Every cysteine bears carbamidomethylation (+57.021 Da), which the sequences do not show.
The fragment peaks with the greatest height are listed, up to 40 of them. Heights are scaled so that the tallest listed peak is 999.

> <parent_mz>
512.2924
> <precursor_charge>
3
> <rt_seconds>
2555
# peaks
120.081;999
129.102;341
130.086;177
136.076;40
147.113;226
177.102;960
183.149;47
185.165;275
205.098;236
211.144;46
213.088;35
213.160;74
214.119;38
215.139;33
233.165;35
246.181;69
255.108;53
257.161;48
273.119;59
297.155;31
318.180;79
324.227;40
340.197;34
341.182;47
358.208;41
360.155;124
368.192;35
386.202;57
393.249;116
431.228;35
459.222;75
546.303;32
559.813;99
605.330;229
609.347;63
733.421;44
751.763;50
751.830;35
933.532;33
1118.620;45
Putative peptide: GFLVGGASLKPDFVK (99%)
Modified residues: none; Formula: C73H115N17O19; Monoisotopic mass: 1533.8555 Da; Mass error: -0.1 ppm; Explained intensity: 87%; Bonds covered: 9 of 14; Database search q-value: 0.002; Precursor neutral mass: 1533.855 Da; Specificity: one end was not made by the enzyme; Order not shown by the fragments: G1-F2, G5-A7, S8-L9, P11-D12
Explained peaks:
120.081	imm. F
177.102	a2
129.102	y1-H2O
185.165	internal LV-CO
205.098	b2
605.330	y5
147.113	y1
130.086	y1-NH3
360.155	internal PDF
393.249	y3
559.813	y11^2
318.180	b3
459.222	internal PDFV
213.160	internal LV
246.181	y2
609.347	y12^2
273.119	internal GGAS
341.182	internal KPD
1118.620	y11
733.421	y6
358.208	y6-H2O^2
214.119	internal VGG
213.088	internal PD
933.532	y8

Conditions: Sample from Macrostomum lignano. The sample: strain: DV1. Digestion: trypsin. Run on Q Exactive, fragmented with HCD.